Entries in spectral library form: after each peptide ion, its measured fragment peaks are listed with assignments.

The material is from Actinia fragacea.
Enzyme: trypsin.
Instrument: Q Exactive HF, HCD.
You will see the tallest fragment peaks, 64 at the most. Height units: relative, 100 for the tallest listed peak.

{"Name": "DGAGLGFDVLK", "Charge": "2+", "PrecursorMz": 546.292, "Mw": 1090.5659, "peaks": [[101.071, 10.7, "GA-CO internal"], [102.056, 9.6], [104.053, 10.5], [116.071, 7.6], [120.081, 38.8, "immonium F"], [127.050, 4.4], [129.066, 6.3, "GA internal"], [129.102, 18.3, "y1-H2O"], [130.087, 11.8, "y1-NH3"], [136.076, 14.2], [143.118, 100.0, "GL-CO internal"], [145.061, 9.7, "a2"], [147.113, 24.1, "y1"], [157.134, 5.5], [159.092, 7.4], [169.134, 6.8], [171.113, 4.7, "GL internal"], [173.056, 69.7, "b2"], [175.119, 7.7], [197.129, 6.6], [199.072, 8.4], [201.123, 21.9], [210.594, 10.1], [214.082, 5.7], [214.155, 37.0], [216.098, 9.1, "a3"], [219.149, 4.9], [229.118, 15.2], [235.108, 4.4], [241.118, 4.9], [242.150, 20.2, "AGL internal"], [242.186, 4.3, "y2-H2O"], [243.134, 5.9], [244.093, 22.8, "b3"], [256.093, 4.6], [260.107, 5.6], [260.197, 28.8, "y2"], [283.105, 4.9, "b4-H2O"], [301.115, 18.9, "b4"], [312.154, 9.2], [320.124, 20.1, "GFD internal"], [359.263, 9.8, "y3"], [376.187, 5.1], [386.203, 6.4], [391.198, 7.8], [419.191, 10.4, "GFDV internal"], [433.208, 4.4, "LGFD internal"], [460.274, 5.5], [472.283, 4.4], [474.291, 5.9, "y4"], [504.281, 5.3], [532.275, 6.5], [589.315, 5.8], [621.359, 7.5, "y5"], [635.374, 7.1], [678.382, 57.1, "y6"], [702.400, 8.1], [746.378, 7.2], [791.464, 10.3, "y7"], [848.487, 36.5, "y8"], [849.477, 35.1], [863.483, 7.6], [919.521, 7.1, "y9"], [920.509, 19.0]]}
Est. probability: 0.99

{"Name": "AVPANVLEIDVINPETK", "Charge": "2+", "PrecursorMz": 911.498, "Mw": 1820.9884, "peaks": [[110.072, 9.8], [120.081, 27.9], [129.103, 23.8, "y1-H2O"], [133.044, 14.2], [136.076, 21.6], [141.103, 21.8, "PA-CO internal"], [143.118, 30.8, "a2"], [169.097, 43.7, "PA internal"], [171.113, 17.6, "b2"], [175.120, 13.8], [186.125, 16.6], [197.129, 11.0, "VP internal"], [215.140, 15.0, "LE-CO internal"], [229.119, 26.5, "ID internal"], [243.134, 22.1, "LE internal"], [248.161, 19.2, "y2"], [268.166, 10.2, "b3"], [276.065, 36.9], [283.140, 93.8, "PAN internal"], [292.133, 41.0], [303.790, 9.3], [329.183, 12.6], [342.202, 61.5, "VLE internal"], [354.214, 48.2], [365.184, 10.1], [382.209, 100.0, "VPAN internal"], [389.151, 10.4], [391.129, 22.7], [392.182, 25.3], [407.161, 14.8], [436.221, 14.9, "b5-NH3"], [439.129, 21.1], [453.247, 11.9, "b5"], [467.300, 11.1], [474.257, 90.9, "y4"], [477.273, 14.7], [478.269, 12.0], [495.291, 30.6, "PANVL internal"], [507.209, 8.9], [552.314, 14.2, "b6"], [570.222, 16.7], [588.299, 55.0, "y5"], [620.293, 21.6], [624.336, 29.1, "PANVLE internal"], [701.382, 42.4, "y6"], [737.420, 10.2], [796.472, 18.5], [800.450, 24.0, "y7"], [818.438, 9.0], [826.449, 26.9, "y15^2"], [852.446, 15.1], [915.477, 66.1, "y8"], [951.518, 10.1], [1000.541, 18.8], [1028.562, 58.4, "y9"], [1114.583, 9.8], [1122.041, 11.4], [1139.592, 11.2, "y10-H2O"], [1157.604, 87.8, "y10"], [1270.687, 94.4, "y11"], [1369.760, 23.0, "y12"], [1483.807, 14.2, "y13"], [1554.849, 10.0, "y14"], [1651.881, 13.8, "y15"]]}
Est. probability: 0.99